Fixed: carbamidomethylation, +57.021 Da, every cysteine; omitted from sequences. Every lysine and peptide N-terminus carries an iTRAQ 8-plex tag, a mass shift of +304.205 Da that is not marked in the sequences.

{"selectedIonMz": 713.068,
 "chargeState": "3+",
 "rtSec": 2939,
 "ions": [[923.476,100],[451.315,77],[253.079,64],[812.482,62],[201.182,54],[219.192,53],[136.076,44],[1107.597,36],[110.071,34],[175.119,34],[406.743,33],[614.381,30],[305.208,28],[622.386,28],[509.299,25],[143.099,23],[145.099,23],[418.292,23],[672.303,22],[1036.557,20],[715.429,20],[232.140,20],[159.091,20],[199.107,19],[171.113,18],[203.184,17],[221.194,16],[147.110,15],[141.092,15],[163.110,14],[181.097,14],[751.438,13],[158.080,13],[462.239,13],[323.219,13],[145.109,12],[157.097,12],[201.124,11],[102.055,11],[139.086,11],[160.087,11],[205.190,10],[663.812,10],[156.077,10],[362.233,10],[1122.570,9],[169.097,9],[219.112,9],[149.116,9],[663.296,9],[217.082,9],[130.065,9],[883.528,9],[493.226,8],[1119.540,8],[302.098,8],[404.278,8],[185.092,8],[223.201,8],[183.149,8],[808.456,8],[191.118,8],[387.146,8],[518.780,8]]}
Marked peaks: 451.315 y1 | 614.381 y2 | 715.429 y3 | 812.482 y4 | 406.743 y4²⁺ | 883.528 y5 | 362.233 b1 | 509.299 b2 | 622.386 b3 | 808.456 b5 | 923.476 b6 | 1036.557 b7 | 1107.597 b8 | 302.098 internal-EGD | 102.055 immonium E | 136.076 immonium Y
Sequences that fit:
#1 GFIEGDIAFAPTYK	firm
Calculated monoisotopic mass: 2136.1717 Da
Share of listed intensity explained: 39%
Protein: phosphoinositide 5-phosphatase (C7M84_000752, A0A423TVN4)
Neutral mass: 2136.182 Da
Order taken from the database: E4-G5

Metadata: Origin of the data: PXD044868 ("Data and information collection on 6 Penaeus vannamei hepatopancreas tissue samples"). The sample was obtained from Penaeus vannamei. Experimental condition: material: hepatopancreas; treatment: white spot syndrome virus infection; time: 12 h post infection. The protease here was trypsin. MS/MS acquired on Q Exactive HF.